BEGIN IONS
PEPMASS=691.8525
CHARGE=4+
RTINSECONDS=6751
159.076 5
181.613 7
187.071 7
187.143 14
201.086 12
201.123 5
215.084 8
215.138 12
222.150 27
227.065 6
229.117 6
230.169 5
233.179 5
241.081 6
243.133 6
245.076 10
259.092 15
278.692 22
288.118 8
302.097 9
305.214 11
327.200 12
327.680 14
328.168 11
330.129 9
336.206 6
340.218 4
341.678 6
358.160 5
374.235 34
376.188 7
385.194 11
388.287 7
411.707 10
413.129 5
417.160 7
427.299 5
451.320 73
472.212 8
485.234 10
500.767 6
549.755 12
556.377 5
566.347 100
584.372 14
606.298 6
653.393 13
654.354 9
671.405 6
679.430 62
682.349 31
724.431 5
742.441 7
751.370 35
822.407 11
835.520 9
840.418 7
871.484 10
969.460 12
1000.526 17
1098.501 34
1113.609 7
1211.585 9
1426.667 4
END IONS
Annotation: {"y2+": 566.347, "y1+": 451.320, "y3+": 679.430, "b4-H2O+": 751.370, "b7+": 1098.501, "b3+": 682.349, "b7-H3PO4+": 1000.526, "EE internal": 259.092, "b3-H3PO4+": 584.372, "TI-CO internal": 187.143, "b6+": 969.460, "AE internal": 201.086, "TI internal": 215.138, "b5-H2O+": 822.407, "intact tag": 305.214, "b6-H3PO4+": 871.484, "ED internal": 245.076, "b8+": 1211.585, "y5+": 835.520, "AEE internal": 330.129, "DEG internal": 302.097, "a3+": 654.354, "b1+": 472.212, "SAE internal": 288.118, "b5+": 840.418, "b8-H3PO4+": 1113.609, "b5-H3PO4+": 742.441, "EG internal": 187.071, "SAEE internal": 417.160, "EL internal": 243.133, "b4-H3PO4+": 671.405, "ED-H2O internal": 227.065, "EE-H2O internal": 241.081, "LD internal": 229.117, "SA internal": 159.076, "IED internal": 358.160, "LS internal": 201.123, "y3++": 340.218}
Top hit: [TMTpro]-S[Phospho]PLSAEELMTIEDEGVLDK[TMTpro] (99%)
Chemical formula: C104[13C]14H197N22[15N]4O44PS
Precursor mass error: +0.8 ppm
Matched intensity: 70%
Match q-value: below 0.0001
From protein: Smoothelin (SMTN, P53814)
Residues: 576-594
Protein's organism: Homo sapiens
Order not shown by the fragments: P2-L3, S4-A5, M9-E14, G15-V16

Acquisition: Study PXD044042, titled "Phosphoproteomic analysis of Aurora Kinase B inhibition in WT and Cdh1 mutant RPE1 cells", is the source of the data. Sample species: Homo sapiens. Sample details: strain: RPE1; material: cells; tmt mix: wild type and Cdh1 mutant, barasertib and untreated. Proteins were proteolysed with trypsin. Instrument and fragmentation method: Orbitrap Eclipse, HCD.